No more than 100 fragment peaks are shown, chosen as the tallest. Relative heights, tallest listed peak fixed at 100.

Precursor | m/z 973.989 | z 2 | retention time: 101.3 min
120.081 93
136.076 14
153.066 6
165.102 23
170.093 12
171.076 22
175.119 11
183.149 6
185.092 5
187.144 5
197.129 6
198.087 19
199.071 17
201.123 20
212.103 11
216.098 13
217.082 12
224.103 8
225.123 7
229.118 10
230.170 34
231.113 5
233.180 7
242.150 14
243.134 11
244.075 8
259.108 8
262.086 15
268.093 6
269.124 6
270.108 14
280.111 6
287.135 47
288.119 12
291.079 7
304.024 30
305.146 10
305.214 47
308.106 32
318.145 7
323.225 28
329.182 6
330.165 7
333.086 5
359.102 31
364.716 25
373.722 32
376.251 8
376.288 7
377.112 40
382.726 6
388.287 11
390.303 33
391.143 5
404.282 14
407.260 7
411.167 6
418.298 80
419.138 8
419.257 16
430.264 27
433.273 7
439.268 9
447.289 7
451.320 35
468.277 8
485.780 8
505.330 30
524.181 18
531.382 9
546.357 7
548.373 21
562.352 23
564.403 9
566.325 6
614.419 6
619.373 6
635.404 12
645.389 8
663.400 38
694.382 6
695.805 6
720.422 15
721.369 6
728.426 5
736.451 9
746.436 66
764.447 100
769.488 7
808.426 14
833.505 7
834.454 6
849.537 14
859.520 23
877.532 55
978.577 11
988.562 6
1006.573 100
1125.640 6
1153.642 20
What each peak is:
120.081	immonium F
198.087	int(QS-H2O)
199.071	int(TD-H2O)
201.123	int(DI-CO)
216.098	int(QS)
217.082	int(TD)
225.123	int(LE-H2O)
229.118	int(DI)
242.150	int(IQ)
243.134	int(LE)
244.075	int(C(cam)T-H2O)
262.086	int(C(cam)T)
280.111	int(FC(cam)-CO)
287.135	y3-H2O
288.119	y3-NH3
305.146	y3
305.214	tag ion
308.106	int(FC(cam))
329.182	int(IQS)
330.165	int(TDI)
359.102	int(C(cam)TD-H2O)
377.112	int(C(cam)TD)
390.303	a1
418.298	b1
505.330	b2
524.181	int(FC(cam)TD)
562.352	b3
635.404	a4
645.389	b4-H2O
663.400	b4
736.451	a5
746.436	b5-H2O
764.447	b5
849.537	a6
859.520	b6-H2O
877.532	b6
978.577	a7
988.562	b7-H2O
1006.573	b7
1125.640	a8
1153.642	b8
Interpretation: (tmtpro)-LSGTTLEFC(cam)TDIQSA
Confidence: firm
Alternatives: none
Mods: a TMTpro tag on the N-terminus and carbamidomethylation on C9 | Chemical formula: C77[13C]7H136N18[15N]2O30S | Calculated mass: 1945.9627 Da | Intensity explained: 63% | Bonds covered: 9 of 14 | Protein: Sulfotransferase 1B1 (Sult1b1, P52847) | Measured neutral mass: 1945.963 Da

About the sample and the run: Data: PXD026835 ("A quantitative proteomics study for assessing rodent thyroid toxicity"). The sample analysed here came from Rattus norvegicus. Sample details: strain: Wistar (RjHan:WI), male; material: liver; fraction: 1. Proteolysis: trypsin. The mass spectrometer used was Q Exactive HF, with HCD as the fragmentation method.